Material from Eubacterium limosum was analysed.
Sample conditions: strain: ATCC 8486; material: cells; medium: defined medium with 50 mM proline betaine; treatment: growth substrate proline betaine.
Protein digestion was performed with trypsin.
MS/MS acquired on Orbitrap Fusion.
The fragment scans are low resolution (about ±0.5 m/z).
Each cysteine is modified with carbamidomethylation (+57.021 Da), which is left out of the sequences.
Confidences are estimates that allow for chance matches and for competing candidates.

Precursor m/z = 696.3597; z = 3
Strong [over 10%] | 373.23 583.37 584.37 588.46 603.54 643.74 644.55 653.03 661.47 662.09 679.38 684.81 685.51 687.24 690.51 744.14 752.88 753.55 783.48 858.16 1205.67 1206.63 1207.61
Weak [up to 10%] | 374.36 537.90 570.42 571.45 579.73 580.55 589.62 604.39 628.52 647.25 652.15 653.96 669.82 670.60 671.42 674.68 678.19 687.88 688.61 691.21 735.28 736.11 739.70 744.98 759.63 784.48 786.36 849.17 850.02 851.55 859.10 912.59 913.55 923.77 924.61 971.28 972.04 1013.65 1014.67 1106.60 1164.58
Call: KLQAEDFNQTESLPLPEK
Certainty: 0.99
Chemical formula: C92H147N23O32
Monoisotopic mass: 2086.0582 Da
Mass error: -0.5 ppm
Explained intensity: 41%
Cleavages seen: 9 of 17
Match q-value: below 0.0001
Taxon: Eubacterium limosum
Order not shown by the fragments: K1-L2, Q3-E5, N8-Q9, S12-L13, P14-L15, P16-K18
Labelled peaks: y3+ (373.23), y3+ isotope (374.36), b9++ (537.90), b5+ (570.42), y5+ (583.37), y5+ isotope (584.37), b10++ (588.46), y11++ (628.52), b11-H2O++ (643.74), b11++ (653.03), y6-NH3+ (679.38), b6+ (685.51), precursor-H2O+++ (690.51), b13-H2O++ (744.14), b13++ (752.88), y13++ (759.63), y7+ (783.48), y7+ isotope (784.48), b15-H2O++ (849.17), b15++ (858.16), y8+ (912.59), y8+ isotope (913.55), y16++ (923.77), y9+ (1013.65), y9+ isotope (1014.67)